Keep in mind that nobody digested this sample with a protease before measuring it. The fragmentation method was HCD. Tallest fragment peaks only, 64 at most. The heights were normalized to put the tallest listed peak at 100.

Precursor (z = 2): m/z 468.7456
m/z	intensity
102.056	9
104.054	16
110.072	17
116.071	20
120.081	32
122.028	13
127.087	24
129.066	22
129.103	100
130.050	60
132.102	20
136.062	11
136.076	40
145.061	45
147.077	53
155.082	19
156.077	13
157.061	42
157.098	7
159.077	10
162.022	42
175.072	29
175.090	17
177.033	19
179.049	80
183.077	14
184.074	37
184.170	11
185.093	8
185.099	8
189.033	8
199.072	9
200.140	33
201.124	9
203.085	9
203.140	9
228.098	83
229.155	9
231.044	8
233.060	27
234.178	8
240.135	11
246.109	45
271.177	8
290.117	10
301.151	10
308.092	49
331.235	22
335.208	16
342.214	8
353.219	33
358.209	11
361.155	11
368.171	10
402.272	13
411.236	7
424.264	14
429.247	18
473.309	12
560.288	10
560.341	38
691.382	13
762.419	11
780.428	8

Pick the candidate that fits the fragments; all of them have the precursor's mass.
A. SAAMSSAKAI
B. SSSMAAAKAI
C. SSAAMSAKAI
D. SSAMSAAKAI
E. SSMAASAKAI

D (SSAMSAAKAI). The number of matched b and y ions is 6 for A, 7 for B, 8 for C, 10 for D and 7 for E.

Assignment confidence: 0.99
Explained peaks: 104.054 (imm M), 132.102 (y1), 147.077 (a2), 157.061 (b2-H2O), 175.072 (b2), 203.140 (y2), 228.098 (b3-H2O), 246.109 (b3), 271.177 (internal-AAK), 290.117 (internal-SAM), 331.235 (y3), 342.214 (internal-AAKA), 358.209 (internal-SAAK), 361.155 (internal-AMSA), 402.272 (y4), 473.309 (y5), 560.341 (y6), 691.382 (y7), 762.419 (y8)